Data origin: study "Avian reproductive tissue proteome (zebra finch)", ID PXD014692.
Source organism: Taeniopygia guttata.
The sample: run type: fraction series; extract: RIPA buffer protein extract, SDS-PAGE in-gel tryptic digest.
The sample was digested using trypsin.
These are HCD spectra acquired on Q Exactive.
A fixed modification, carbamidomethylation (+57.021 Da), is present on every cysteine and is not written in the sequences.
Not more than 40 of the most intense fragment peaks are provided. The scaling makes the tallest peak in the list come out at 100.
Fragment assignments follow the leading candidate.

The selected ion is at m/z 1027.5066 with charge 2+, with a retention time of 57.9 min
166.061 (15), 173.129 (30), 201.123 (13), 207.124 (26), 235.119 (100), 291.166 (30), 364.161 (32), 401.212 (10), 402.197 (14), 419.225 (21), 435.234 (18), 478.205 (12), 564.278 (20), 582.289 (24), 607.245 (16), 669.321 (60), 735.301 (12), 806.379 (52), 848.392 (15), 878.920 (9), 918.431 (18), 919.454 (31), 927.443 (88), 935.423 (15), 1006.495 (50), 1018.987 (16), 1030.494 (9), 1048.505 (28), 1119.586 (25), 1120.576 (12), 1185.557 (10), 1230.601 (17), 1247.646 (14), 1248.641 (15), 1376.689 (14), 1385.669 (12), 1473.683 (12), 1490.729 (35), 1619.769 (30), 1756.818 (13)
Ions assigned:
  235.119 int(PH)
  927.443 y16²⁺
  669.321 y6
  806.379 y7
  1006.495 y9
  1490.729 y13
  364.161 int(PHE)
  919.454 y8
  173.129 a2
  1619.769 y14
  291.166 y3
  1048.505 b9
  207.124 int(PH-CO)
  1119.586 y10
  582.289 y5
  419.225 y4
  564.278 b5
  918.431 y16-H2O²⁺
  435.234 b4
  1230.601 b11-H2O
  1018.987 precursor-NH3²⁺
  607.245 int(PHENE)
  935.423 b8
  1248.641 y11 iso1
  1376.689 y12
  1247.646 y11
  402.197 y4-NH3
  1756.818 y15
  201.123 b2
  1473.683 y13-NH3
  1385.669 b12
  478.205 int(PHEN)
  735.301 int(PHENEQ)
  401.212 y4-H2O
  1030.494 b9-H2O
  878.920 y15²⁺
Leading candidate: SLPHENEQLSLHSYQGSK, 0.90
Modified residues: none
Formula: C88H136N26O31
Mass error: +5.9 ppm
Matched intensity: 95%
Backbone bonds with an ion: 14 of 17
Order taken from the database: S1-L2, G16-K18